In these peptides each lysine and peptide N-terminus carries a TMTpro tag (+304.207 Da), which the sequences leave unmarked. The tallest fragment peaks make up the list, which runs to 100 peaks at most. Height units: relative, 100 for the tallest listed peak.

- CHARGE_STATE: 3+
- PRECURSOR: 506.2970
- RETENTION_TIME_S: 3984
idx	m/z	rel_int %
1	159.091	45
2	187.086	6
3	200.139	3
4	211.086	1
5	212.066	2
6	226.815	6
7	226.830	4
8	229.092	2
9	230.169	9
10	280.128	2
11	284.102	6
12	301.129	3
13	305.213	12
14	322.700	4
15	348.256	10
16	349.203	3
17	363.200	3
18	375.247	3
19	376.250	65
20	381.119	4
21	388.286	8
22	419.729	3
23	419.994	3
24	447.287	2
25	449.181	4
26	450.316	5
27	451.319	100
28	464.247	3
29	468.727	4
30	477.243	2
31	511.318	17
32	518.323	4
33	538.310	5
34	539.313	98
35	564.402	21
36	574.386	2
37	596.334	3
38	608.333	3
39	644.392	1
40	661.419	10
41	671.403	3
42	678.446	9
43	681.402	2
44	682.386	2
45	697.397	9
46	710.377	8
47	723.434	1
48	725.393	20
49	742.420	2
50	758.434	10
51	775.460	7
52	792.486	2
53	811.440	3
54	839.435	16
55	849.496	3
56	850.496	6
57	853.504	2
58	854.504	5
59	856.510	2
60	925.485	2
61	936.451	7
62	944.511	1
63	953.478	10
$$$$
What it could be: {"AYWNNLK": "near certain"}
Mods: only the fixed ones
Molecular formula: C59[13C]14H111N13[15N]4O17
Calculated monoisotopic mass: 1515.8695 Da
Precursor mass error: -0.2 ppm
Intensity explained: 75%
Bonds covered: 6 of 6
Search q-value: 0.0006
Precursor neutral mass: 1515.869 Da
Ions assigned: 159.091 imm W, 229.092 internal NN, 301.129 internal WN, 305.213 intact tag, 348.256 a(1), 376.250 b(1), 451.319 y(1), 511.318 a(2), 539.313 b(2), 564.402 y(2), 661.419 y(3)-NH3, 678.446 y(3), 697.397 a(3), 725.393 b(3), 775.460 y(4)-NH3, 792.486 y(4), 811.440 a(4), 839.435 b(4), 925.485 a(5), 936.451 b(5)-NH3, 953.478 b(5)

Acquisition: The peptides come from proteins digested with trypsin. MS instrument: Orbitrap Fusion Lumos.